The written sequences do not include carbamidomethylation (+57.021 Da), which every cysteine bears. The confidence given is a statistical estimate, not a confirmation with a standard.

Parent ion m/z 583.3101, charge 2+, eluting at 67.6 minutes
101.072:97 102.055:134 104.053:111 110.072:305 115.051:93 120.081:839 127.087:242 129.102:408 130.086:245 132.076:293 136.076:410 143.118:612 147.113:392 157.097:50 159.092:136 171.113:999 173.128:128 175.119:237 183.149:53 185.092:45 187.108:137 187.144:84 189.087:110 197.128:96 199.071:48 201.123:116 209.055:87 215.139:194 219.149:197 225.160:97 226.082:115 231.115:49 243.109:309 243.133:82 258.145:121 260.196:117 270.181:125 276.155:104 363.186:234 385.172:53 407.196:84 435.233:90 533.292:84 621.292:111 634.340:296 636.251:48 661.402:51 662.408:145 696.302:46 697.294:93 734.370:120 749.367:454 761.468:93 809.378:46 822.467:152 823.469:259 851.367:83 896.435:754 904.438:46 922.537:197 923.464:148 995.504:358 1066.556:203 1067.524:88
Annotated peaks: 102.055 (immonium E), 120.081 (immonium F), 129.102 (y1-H2O), 130.086 (y1-NH3), 143.118 (a2), 147.113 (y1), 171.113 (b2), 173.128 (internal LS-CO), 201.123 (internal LS), 258.145 (y2-H2O), 270.181 (b3), 276.155 (y2), 363.186 (y3), 533.292 (y5), 634.340 (y6), 749.367 (y7), 896.435 (y8), 995.504 (y9)
Likeliest peptide: VAVFDTGLSEK
Assignment confidence: very high
Alternative assignments: none found
PTMs: none
Molecular formula: C52H84N12O18
Mass error: +2.6 ppm
Backbone bonds with an ion: 8 of 10
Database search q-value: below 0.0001
Species: Homo sapiens
Precursor neutral mass: 1164.606 Da
Order taken from the database: V1-A2, G7-L8

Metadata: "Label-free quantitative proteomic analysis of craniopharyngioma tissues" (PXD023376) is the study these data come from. The sample derives from Homo sapiens. Sample details: material: tumor tissue; clinical group: adamantinomatous craniopharyngioma. Peptides were produced with trypsin as the protease. Tandem mass spectra were obtained on Q Exactive Plus by means of HCD fragmentation.